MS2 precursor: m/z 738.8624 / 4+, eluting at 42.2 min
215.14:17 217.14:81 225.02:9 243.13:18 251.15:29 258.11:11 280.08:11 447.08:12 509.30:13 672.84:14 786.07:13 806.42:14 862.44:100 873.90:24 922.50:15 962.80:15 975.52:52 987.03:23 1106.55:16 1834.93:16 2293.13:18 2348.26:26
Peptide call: LHFDYLFHQAAVSDTTMLDQELVMK [tentative, 60%]
Neutral mass: 2951.420 Da
Fragment ions: {"251.15": "b2", "862.44": "y7", "975.52": "y8", "1106.55": "y9"}

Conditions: The sample: organism: Helicobacter pylori. Protein cleavage by trypsin.